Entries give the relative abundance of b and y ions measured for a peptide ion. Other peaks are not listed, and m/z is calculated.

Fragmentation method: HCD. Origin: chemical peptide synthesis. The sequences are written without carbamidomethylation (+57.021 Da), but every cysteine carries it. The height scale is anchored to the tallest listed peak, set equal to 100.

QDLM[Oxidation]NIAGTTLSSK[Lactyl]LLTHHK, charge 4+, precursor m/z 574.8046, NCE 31
(147.113 34) (y1),
(244.093 32) (b2),
(284.172 23) (y2),
(318.185 14) (y5++),
(357.177 16) (b3),
(421.231 11) (y3),
(474.785 7) (y7++),
(504.212 18) (b4),
(518.301 6) (y8++),
(522.278 34) (y4),
(561.817 15) (y9++),
(598.335 5) (y16+++),
(618.255 87) (b5),
(618.359 18) (y10++),
(635.362 22) (y5),
(647.347 8) (y17+++),
(668.883 25) (y11++),
(719.407 5) (y12++),
(731.339 9) (b6),
(747.917 100) (y13++),
(783.436 100) (y14++),
(802.376 2) (b7),
(859.398 5) (b8),
(948.562 12) (y7),
(960.445 3) (b9),
(970.517 3) (y17++),
(1035.595 19) (y8),
(1061.493 2) (b10),
(1075.549 1) (b19++),
(1122.627 28) (y9),
(1235.711 13) (y10)

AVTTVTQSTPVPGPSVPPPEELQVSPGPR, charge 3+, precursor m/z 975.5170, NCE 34
(171.113 4) (b2),
(175.119 3) (y1),
(272.160 2) (b3),
(272.172 1) (y2),
(373.208 3) (b4),
(426.246 6) (y4),
(472.277 5) (b5),
(513.278 9) (y5),
(573.324 3) (b6),
(604.817 10) (y11++),
(612.346 5) (y6),
(653.344 62) (y12++),
(701.383 3) (b7),
(701.870 63) (y13++),
(740.405 5) (y7),
(788.415 2) (b8),
(853.489 3) (y8),
(889.463 2) (b9),
(920.484 10) (y18++),
(982.532 5) (y9),
(1111.574 4) (y10),
(1112.584 3) (y22++),
(1208.627 31) (y11),
(1239.658 1) (b13),
(1305.680 26) (y12),
(1402.733 100) (y13),
(1501.801 1) (y14),
(1839.960 2) (y18)

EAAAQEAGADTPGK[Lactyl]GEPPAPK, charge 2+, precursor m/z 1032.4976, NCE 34
(201.087 7) (b2),
(244.166 16) (y2),
(272.124 13) (b3),
(343.161 5) (b4),
(412.255 7) (y4),
(471.220 5) (b5),
(509.308 100) (y5),
(600.262 9) (b6),
(695.372 13) (y7),
(1049.563 38) (y10),
(1150.610 12) (y11),
(1265.637 18) (y12),
(1336.674 7) (y13),
(1393.696 21) (y14),
(1464.733 15) (y15),
(1593.776 8) (y16)

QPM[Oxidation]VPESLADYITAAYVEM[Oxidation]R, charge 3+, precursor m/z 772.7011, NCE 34
(175.119 93) (y1),
(226.119 23) (b2),
(322.154 27) (y2),
(451.197 20) (y3),
(472.222 21) (b4),
(550.265 25) (y4),
(698.318 25) (b6),
(713.329 70) (y5),
(766.377 13) (y13++),
(784.366 69) (y6),
(785.350 51) (b7),
(855.403 46) (y7),
(898.434 21) (b8),
(956.451 100) (y8),
(1069.535 21) (y9),
(1084.498 78) (b10),
(1247.561 27) (b11)

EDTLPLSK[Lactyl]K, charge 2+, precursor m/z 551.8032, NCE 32
(147.113 7) (y1),
(245.077 11) (b2),
(322.703 13) (y5++),
(346.124 21) (b3),
(347.229 7) (y2),
(379.245 1) (y6++),
(429.768 1) (y7++),
(434.261 16) (y3),
(459.209 1) (b4),
(547.345 8) (y4),
(556.261 1) (b5),
(644.398 100) (y5),
(669.345 1) (b6),
(757.482 6) (y6),
(858.529 8) (y7),
(956.494 1) (b8),
(973.556 2) (y8)

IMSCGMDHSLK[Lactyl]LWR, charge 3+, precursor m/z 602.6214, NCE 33
(175.119 45) (y1),
(245.132 25) (b2),
(361.198 18) (y2),
(474.282 25) (y3),
(506.290 13) (y7++),
(563.804 9) (y8++),
(629.324 100) (y9++),
(657.835 26) (y10++),
(674.398 17) (y4),
(787.482 18) (y5),
(874.515 55) (y6),
(1011.573 42) (y7),
(1126.600 27) (y8),
(1257.641 4) (y9),
(1314.662 23) (y10)

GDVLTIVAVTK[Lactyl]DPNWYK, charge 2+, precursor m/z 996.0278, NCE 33
(147.113 10) (y1),
(272.124 23) (b3),
(310.176 10) (y2),
(385.208 8) (b4),
(486.256 12) (b5),
(496.255 10) (y3),
(599.340 5) (b6),
(610.298 6) (y4),
(707.351 100) (y5),
(822.378 14) (y6),
(1022.494 12) (y7),
(1123.542 39) (y8),
(1222.610 29) (y9),
(1293.647 33) (y10),
(1392.716 30) (y11),
(1505.800 7) (y12),
(1606.848 5) (y13)

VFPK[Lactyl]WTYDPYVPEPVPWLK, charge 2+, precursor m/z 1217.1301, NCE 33
(147.113 3) (y1),
(247.144 5) (b2),
(260.197 12) (y2),
(344.197 1) (b3),
(446.276 4) (y3),
(543.329 100) (y4),
(642.397 2) (y5),
(720.382 3) (y12++),
(739.450 36) (y6),
(831.440 2) (b6),
(868.493 2) (y7),
(965.545 64) (y8),
(994.496 1) (b16++),
(994.503 1) (b7),
(1064.614 8) (y9),
(1109.530 1) (b8),
(1227.677 3) (y10),
(1324.730 47) (y11),
(1369.646 1) (b10),
(1439.757 8) (y12),
(1602.820 6) (y13),
(1703.868 6) (y14),
(1889.947 3) (y15),
(1890.931 4) (b15)

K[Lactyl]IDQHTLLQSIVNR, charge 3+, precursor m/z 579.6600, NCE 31
(175.119 74) (y1),
(314.207 19) (b2),
(347.680 5) (b5++),
(388.230 49) (y3),
(398.203 53) (b6++),
(454.745 12) (b7++),
(501.314 27) (y4),
(511.287 14) (b8++),
(522.314 8) (y9++),
(557.293 12) (b4),
(588.346 100) (y5),
(590.844 12) (y10++),
(712.386 9) (y12++),
(716.405 84) (y6),
(768.928 14) (y13++),
(795.400 10) (b6),
(829.489 34) (y7),
(908.484 23) (b7),
(942.573 17) (y8),
(1021.568 10) (b8),
(1043.621 13) (y9),
(1149.626 3) (b9),
(1180.680 2) (y10),
(1236.658 3) (b10)